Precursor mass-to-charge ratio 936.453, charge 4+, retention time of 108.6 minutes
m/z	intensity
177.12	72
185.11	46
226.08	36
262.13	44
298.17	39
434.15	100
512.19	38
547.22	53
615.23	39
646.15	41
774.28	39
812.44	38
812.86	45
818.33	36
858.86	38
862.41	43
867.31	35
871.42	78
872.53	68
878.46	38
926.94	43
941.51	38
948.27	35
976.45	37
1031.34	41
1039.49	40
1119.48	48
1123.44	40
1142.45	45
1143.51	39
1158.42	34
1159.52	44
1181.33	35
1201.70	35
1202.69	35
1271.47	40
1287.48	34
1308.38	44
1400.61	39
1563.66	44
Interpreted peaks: 512.19 y4 | 774.28 y6 | 871.42 y7 | 1031.34 y8 | 1159.52 y9 | 1287.48 y10 | 1400.61 y11 | 1563.66 y12 | 812.44 y20^3 | 434.15 b3 | 547.22 b4 | 862.41 b7 | 976.45 b8 | 1123.44 b9 | 1308.38 b11 | 177.12 a1 | 1142.45 y29^3 or y9-17
Ranking:
- [+57.0215]-FNDLGEENFQGLVLIAFSQYLQQC[+57.0215]PFDEHVK	moderate
- FND[+57.0215]LGEENFQGLVLIAFSQYLQQC[+57.0215]PFDEHVK	very low

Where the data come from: Digestion was done with trypsin. Tandem mass spectra were obtained by HCD. Fragment m/z values are accurate only to about 0.5.